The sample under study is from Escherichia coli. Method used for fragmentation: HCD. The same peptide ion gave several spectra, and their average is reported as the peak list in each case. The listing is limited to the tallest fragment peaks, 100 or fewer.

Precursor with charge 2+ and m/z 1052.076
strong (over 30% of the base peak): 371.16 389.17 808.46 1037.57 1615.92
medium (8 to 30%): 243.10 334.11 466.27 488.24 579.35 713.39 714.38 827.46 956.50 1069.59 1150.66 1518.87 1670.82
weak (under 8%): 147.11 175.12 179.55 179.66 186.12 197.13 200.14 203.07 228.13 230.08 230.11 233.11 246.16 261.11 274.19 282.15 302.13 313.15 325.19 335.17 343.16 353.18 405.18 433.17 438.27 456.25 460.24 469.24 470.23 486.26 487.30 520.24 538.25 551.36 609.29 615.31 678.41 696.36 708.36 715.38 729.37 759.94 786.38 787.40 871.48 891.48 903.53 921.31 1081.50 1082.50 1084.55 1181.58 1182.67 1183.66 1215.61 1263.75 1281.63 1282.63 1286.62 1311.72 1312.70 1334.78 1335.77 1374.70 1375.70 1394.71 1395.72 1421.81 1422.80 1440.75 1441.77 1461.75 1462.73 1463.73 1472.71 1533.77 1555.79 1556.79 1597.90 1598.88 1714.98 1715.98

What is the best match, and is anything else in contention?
{"(cm)-TTQVPPSALLPLNPEQLAR": 0.99}

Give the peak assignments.
mz,ion
808.46,y15^2
1615.92,y15
1037.57,y9
371.16,b3-H2O
389.17,b3
579.35,internal PPSALL
466.27,internal PPSAL
243.10,b2-H2O
1150.66,y10
488.24,b4
1518.87,y14
713.39,y6
1263.75,y11
175.12,y1
353.18,internal PPSA
228.13,internal QV
200.14,internal QV-CO
1334.78,y12
282.15,internal PPS
1598.88,y15-H2O+i
1421.81,y13
438.27,internal LPLN
460.24,a4
1422.80,y13+i
759.94,y14^2
246.16,y2
1335.77,y12+i
1715.98,y16+i
487.30,y4
325.19,internal QVP
1597.90,y15-H2O
261.11,b2
197.13,internal VP
230.11,internal TQ
1714.98,y16
470.23,b4-H2O
233.11,a2
696.36,y6-NH3